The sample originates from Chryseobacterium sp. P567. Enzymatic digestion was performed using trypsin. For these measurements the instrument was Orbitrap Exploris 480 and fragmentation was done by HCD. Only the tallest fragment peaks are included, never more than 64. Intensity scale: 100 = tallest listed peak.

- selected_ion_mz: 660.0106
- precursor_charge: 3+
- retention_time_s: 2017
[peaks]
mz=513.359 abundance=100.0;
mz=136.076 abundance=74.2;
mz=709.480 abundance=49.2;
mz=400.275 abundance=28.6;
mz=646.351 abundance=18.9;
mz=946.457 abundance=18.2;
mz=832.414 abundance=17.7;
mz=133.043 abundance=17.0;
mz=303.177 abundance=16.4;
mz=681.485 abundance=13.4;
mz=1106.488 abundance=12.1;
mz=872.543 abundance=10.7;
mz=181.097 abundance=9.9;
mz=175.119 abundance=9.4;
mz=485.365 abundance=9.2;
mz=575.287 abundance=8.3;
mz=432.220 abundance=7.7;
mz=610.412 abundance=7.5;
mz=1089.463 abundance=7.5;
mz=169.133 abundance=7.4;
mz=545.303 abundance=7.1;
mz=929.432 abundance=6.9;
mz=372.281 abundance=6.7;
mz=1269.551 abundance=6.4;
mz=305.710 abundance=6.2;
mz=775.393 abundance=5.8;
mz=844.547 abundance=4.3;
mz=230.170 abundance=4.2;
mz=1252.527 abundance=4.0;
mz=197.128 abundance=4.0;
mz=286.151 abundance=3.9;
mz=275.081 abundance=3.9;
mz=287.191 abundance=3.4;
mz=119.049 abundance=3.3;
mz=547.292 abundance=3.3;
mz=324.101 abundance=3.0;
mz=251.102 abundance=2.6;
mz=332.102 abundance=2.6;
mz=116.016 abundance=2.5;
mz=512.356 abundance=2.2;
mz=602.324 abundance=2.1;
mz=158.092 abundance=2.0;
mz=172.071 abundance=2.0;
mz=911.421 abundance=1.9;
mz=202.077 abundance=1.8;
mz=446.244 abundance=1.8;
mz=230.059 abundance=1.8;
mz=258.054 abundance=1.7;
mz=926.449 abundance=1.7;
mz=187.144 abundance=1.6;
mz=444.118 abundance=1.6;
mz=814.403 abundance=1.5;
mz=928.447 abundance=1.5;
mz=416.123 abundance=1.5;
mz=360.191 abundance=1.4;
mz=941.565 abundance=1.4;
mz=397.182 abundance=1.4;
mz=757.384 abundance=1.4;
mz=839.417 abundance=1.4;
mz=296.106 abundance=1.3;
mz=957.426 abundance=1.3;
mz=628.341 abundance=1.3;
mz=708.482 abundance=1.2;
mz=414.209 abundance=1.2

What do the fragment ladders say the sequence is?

The precursor's neutral mass is 1977.010 Da, given m/z 660.0106 and charge 3+.

y series (read from the C-terminus; start 19.018, water plus a proton):
y1 175.119: +156.101 = R
y2 303.177: +128.058 = Q
y3 432.220: +129.043 = E
y4 545.303: +113.083 = L/I
y5 646.351: +101.048 = T
y6 775.393: +129.042 = E
y7 832.414: +57.021 = G
y8 946.457: +114.043 = N
y9 1106.488: +160.031 = C(+57.02)
y10 1269.551: +163.063 = Y
End of the y ladder to MH+: 708.47 = a gap, left open

b series, read from the N-terminus, starting from a proton (1.007):
b1 287.191: +286.184 = G with the terminal +229.16
b2 400.275: +113.084 = L/I
b3 513.359: +113.084 = L/I
b4 610.412: +97.053 = P
b5 709.480: +99.068 = V
b6 872.543: +163.063 = Y

The matching sequence is [TMT6plex]-GLIPVYC[Carbamidomethyl]NGETLEQR, which has a calculated mass of 1977.019 Da. These steps cannot tell L from I.

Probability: 0.99
Marked peaks:
ion	m/z
C(cam) immonium	133.043
Y immonium	136.076
y1-NH3	158.092
internal PV-CO	169.133
internal NG	172.071
y1	175.119
internal PV	197.128
whole tag	230.170
internal C[Carbamidomethyl]N	275.081
y2-NH3	286.151
b1	287.191
internal YC[Carbamidomethyl]-CO	296.106
y2	303.177
internal YC[Carbamidomethyl]	324.101
internal C[Carbamidomethyl]NG	332.102
internal PVY	360.191
a2	372.281
b2	400.275
y3-H2O	414.209
y3	432.220
a3	485.365
b3	513.359
y4	545.303
b4	610.412
y5-H2O	628.341
y5	646.351
a5	681.485
b5	709.480
y6-H2O	757.384
y6	775.393
y7-H2O	814.403
y7	832.414
a6	844.547
b6	872.543
y8-H2O	928.447
y8-NH3	929.432
y8	946.457
y9-NH3	1089.463
y9	1106.488
y10-NH3	1252.527
y10	1269.551